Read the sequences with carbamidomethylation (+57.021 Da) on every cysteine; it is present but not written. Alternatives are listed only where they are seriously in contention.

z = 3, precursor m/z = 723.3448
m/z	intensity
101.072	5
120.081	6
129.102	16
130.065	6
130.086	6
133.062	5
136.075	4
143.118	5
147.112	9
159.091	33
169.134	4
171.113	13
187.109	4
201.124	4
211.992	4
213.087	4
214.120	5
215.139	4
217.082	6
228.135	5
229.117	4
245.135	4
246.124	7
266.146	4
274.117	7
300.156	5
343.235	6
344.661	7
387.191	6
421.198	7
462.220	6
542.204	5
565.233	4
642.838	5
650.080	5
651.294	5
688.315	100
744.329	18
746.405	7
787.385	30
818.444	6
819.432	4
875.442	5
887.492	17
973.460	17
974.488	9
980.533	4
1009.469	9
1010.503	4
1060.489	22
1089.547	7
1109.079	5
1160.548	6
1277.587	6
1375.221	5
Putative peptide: VAVQECGPPAVSWVPEEGEK
Estimated confidence: strong
Molecular formula: C95H146N24O32S; Monoisotopic mass: 2167.0256 Da; Precursor mass error: -6.0 ppm; Protein: Sodium- and chloride-dependent betaine transporter (SLC6A12, P48065); Protein positions: 5-24; Protein's organism: Homo sapiens
Annotated peaks:
ion	m/z
Q immonium	101.072
y1-H2O	129.102
y1-NH3	130.086
a2	143.118
y1	147.112
W immonium	159.091
b2	171.113
VS internal	187.109
VQ internal	228.135
SW-CO internal	246.124
SW internal	274.117
y6 2+	344.661
y4	462.220
y6	688.315
b7	744.329
y7	787.385
y8	973.460
b10	1009.469
y9	1060.489

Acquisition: Sample source (organism): Homo sapiens. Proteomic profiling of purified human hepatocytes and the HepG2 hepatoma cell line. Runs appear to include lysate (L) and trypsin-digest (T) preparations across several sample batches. Conditions of this sample: method: Q Exactive, LC-MS/MS. The protease used was trypsin. Precursor fragmentation: HCD.